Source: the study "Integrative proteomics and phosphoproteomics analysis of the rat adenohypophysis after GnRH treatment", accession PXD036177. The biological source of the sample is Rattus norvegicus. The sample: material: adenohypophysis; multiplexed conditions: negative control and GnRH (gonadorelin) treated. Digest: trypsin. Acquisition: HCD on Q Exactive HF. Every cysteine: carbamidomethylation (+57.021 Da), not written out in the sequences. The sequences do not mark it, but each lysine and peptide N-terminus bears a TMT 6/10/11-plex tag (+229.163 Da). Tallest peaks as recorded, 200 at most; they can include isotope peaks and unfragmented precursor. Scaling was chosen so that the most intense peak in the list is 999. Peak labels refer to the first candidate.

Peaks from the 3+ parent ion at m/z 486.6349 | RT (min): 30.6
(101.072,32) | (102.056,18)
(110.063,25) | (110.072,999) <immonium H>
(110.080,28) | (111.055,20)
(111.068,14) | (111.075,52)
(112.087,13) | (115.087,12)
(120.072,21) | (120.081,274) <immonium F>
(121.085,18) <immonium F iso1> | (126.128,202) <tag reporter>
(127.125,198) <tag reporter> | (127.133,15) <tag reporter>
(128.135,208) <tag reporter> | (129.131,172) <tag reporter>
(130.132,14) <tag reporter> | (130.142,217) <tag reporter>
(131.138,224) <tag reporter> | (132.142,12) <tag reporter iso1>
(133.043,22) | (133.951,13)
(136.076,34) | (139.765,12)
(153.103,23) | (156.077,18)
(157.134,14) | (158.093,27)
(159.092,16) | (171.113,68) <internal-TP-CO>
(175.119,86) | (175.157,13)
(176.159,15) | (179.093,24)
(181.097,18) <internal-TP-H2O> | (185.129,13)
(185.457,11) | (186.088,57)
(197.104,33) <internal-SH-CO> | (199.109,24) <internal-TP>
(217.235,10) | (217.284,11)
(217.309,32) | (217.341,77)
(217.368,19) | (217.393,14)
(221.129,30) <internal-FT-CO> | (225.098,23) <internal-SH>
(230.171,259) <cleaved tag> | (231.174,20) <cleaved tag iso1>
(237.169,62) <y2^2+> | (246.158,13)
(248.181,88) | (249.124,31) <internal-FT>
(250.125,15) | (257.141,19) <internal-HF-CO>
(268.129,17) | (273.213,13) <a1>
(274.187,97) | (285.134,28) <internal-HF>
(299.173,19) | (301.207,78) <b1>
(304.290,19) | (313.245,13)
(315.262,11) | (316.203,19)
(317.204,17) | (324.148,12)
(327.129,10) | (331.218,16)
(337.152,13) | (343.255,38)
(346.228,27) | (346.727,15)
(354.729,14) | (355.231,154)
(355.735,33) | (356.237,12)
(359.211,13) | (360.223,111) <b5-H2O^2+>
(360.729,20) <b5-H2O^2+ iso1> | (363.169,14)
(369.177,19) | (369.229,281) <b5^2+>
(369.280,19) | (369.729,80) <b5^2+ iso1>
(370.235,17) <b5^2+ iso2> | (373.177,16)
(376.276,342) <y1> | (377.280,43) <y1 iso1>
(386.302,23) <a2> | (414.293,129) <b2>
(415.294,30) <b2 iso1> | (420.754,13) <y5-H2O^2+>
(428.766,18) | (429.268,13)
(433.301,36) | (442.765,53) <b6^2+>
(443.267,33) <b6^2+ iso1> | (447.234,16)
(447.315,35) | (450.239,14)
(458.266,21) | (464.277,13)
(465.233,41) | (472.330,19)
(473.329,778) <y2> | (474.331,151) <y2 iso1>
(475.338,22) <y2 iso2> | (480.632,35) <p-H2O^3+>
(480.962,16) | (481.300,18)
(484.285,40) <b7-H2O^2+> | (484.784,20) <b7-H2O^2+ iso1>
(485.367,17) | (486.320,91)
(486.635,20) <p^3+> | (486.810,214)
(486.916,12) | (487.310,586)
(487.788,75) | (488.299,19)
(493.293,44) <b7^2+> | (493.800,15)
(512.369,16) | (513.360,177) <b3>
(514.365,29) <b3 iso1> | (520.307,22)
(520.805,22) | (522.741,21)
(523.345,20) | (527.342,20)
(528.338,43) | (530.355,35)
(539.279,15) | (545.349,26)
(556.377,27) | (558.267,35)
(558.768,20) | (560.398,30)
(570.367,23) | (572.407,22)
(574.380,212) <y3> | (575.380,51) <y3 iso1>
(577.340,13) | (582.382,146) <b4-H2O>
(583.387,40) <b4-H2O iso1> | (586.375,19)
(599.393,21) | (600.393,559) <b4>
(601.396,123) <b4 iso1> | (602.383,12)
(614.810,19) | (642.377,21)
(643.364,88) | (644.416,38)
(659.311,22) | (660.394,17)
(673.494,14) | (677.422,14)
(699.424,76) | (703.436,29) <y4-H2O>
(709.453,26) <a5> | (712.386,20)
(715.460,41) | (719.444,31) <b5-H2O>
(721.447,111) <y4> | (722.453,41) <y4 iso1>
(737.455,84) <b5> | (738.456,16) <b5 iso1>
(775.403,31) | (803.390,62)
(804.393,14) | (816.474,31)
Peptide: AIVSHFTPK
Match confidence: 0.99
Not ruled out: none in contention
Modifications: only the fixed ones
Source protein: RCG57700, isoform CRA_a (Armh3, A6JHK3)
Location: 595-603
Taxon: Rattus norvegicus
Precursor neutral mass: 1456.883 Da
Stretches of unproven order: none